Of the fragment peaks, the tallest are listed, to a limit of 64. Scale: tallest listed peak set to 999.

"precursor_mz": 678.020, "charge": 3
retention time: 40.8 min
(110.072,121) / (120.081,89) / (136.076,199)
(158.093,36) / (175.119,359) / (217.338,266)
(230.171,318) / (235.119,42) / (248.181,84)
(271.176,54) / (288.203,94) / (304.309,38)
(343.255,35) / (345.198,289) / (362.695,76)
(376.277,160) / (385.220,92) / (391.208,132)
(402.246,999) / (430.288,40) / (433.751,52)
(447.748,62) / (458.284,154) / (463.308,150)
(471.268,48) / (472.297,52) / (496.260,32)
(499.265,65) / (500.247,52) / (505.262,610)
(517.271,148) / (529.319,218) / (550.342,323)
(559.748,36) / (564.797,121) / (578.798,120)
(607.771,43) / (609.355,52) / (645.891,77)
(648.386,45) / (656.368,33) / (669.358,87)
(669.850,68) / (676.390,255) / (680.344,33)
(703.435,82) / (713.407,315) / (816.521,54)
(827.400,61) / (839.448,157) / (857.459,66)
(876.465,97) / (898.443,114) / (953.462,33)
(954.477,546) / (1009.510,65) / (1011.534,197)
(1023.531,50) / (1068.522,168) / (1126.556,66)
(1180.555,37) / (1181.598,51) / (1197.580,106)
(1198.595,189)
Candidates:
* [+229.1629]-EIHDGLDFYYSSK[+229.1629] (prob. 0.98)
Theoretical neutral mass: 2031.0355 Da
Backbone bonds with an ion: 11 of 12
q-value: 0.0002
Observed mass: 2031.038 Da
Fragment ions:
376.277	y1
463.308	y2
550.342	y3
713.407	y4
876.465	y5
1023.531	y6
472.297	b2
609.355	b3
362.695	b4++
391.208	b5++
447.748	b6++
1009.510	b7
505.262	b7++
578.798	b8++
496.260	b7-H2O++
110.072	imm(H)
120.081	imm(F)
136.076	imm(Y)
230.171	tag ion
Probably mixed in: [+229.1629]-DLAFYNNIR, charge 2, m/z 677.87; its peaks: y1 175.119, y2 288.203, y3 402.246, b2 458.284, b3 529.319, b4 676.390, b5 839.448

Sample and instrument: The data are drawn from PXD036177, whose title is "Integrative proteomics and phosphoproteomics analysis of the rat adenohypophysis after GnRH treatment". Organism: Rattus norvegicus. Conditions of this sample: material: adenohypophysis; multiplexed conditions: negative control and GnRH (gonadorelin) treated. Proteins were cut into peptides with trypsin. Data were collected with HCD fragmentation on Q Exactive HF.